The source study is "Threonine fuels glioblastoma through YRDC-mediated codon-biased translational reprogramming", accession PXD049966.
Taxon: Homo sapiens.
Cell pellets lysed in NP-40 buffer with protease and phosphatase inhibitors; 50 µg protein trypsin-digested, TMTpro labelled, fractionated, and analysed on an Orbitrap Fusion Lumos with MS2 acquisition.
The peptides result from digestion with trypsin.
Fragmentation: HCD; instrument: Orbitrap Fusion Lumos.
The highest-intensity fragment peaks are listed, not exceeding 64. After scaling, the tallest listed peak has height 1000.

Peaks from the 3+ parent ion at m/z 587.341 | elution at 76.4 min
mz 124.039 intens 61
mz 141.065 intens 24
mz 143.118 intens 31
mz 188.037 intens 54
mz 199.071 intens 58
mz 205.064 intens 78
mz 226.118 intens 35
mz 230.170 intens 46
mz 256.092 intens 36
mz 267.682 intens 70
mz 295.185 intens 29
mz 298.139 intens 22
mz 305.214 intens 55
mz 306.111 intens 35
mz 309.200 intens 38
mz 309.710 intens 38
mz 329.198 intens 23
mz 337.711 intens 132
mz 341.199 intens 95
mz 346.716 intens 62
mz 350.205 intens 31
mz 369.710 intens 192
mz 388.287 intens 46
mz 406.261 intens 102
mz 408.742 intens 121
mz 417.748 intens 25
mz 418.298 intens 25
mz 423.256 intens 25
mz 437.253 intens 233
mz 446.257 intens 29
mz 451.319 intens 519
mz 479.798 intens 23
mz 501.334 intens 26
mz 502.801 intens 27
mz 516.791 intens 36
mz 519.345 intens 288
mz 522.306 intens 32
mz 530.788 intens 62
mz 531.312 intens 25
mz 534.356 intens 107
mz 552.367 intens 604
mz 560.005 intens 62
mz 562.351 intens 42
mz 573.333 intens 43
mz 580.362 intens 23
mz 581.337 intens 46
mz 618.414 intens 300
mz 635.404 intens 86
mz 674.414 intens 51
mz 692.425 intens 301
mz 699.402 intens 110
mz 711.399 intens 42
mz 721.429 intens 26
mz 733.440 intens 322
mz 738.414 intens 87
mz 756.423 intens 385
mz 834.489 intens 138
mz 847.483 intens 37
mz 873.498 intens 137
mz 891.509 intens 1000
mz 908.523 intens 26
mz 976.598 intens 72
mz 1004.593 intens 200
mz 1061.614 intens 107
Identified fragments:
205.06 → internal GM[+15.9949]
267.68 → y2-H2O++
305.21 → intact tag
306.11 → internal GM[+15.9949]T
341.20 → y3-H2O++
350.21 → y3++
369.71 → y4-H2O++
406.26 → b1
451.32 → y1
501.33 → b2-H2O
519.35 → b2
534.36 → y2-H2O
552.37 → y2
581.34 → precursor-H2O+++
618.41 → b3
635.40 → y3-CH4SO
692.43 → y4-CH4SO
699.40 → y3
733.44 → b4
738.41 → y4-H2O
756.42 → y4
834.49 → b5
873.50 → b6-H2O
891.51 → b6
908.52 → y6-H2O
976.60 → a7
1004.59 → b7
1061.61 → b8
Leading candidate: [+304.2071]-TIVDTGIGM[+15.9949]TK[+304.2071] [50%]; else [+304.2071]-TLVDTGIGM[+15.9949]TK[+304.2071] [50%]
Neutral mass: 1759.001 Da